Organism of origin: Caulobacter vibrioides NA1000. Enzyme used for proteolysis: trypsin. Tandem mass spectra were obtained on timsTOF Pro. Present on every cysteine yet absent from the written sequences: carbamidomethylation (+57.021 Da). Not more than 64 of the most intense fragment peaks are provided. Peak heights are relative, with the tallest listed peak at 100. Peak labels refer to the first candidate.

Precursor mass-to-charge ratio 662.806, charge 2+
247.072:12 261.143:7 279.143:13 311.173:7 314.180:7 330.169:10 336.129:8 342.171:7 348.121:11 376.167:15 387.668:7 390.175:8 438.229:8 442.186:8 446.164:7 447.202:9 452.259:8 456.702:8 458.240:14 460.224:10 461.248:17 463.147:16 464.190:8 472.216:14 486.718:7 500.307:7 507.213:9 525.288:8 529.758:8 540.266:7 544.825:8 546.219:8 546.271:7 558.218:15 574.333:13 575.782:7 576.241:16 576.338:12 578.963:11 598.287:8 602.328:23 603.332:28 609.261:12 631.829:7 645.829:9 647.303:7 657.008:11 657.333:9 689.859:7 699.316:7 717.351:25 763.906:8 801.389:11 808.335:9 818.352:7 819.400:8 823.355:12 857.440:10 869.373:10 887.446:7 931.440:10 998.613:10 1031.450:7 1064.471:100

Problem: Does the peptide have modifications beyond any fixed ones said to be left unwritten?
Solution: No modification to report.

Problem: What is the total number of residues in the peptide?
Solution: 12 residues in total.

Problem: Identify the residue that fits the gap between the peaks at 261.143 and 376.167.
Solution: A residue mass of 115.027, that of aspartate (D), matches the observed gap of 115.024.

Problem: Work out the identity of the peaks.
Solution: 261.143 y2 | 348.121 int. DTM | 376.167 y3 | 390.175 b4 | 463.147 int. DTMD | 472.216 b5-NH3 | 507.213 y4 | 574.333 a6 | 602.328 b6 | 717.351 b7 | 818.352 y7-H2O | 931.440 b9-H2O | 1064.471 b10

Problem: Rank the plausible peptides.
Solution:
#1 FGGQVLDTMDIE	near certain

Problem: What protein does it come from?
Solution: Thioredoxin reductase (CCNA_03013, A0A0H3CAI8), residues 244 to 255.

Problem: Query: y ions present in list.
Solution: y2, y3 and y4.